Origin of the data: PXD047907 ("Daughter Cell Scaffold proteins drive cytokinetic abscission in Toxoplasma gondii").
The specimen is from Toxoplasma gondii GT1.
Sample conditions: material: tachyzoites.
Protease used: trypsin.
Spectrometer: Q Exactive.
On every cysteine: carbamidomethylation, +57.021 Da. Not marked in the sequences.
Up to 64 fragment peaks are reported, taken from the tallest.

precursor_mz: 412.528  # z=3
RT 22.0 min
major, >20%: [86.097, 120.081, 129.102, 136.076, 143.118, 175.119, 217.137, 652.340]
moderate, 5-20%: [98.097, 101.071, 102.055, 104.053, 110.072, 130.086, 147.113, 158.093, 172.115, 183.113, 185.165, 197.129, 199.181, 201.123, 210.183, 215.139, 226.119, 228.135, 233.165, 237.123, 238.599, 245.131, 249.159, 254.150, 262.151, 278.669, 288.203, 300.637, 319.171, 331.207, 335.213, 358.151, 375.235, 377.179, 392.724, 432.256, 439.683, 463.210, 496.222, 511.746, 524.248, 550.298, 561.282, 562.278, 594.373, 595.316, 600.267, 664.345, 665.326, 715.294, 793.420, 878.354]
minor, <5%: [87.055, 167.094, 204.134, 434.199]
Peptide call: MLIYDHCQR [99%]
Modifications: only the fixed ones; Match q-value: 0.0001; Source protein: non-specific serine/threonine protein kinase (TGGT1_263070, S7WDT1); Location: 498-506; Measured neutral mass: 1234.562 Da; Order not fixed by the main ion series: M1-L2, C7-Q8
Peak labels:
86.097 → imm(L/I)
101.071 → imm(Q)
104.053 → imm(M)
110.072 → imm(H)
136.076 → imm(Y)
158.093 → y(1)-NH3
175.119 → y(1)
217.137 → a(2)
245.131 → b(2)
300.637 → y(4)²⁺
358.151 → y(5)²⁺
439.683 → y(6)²⁺
463.210 → y(3)
496.222 → y(7)²⁺
600.267 → y(4)
715.294 → y(5)
878.354 → y(6)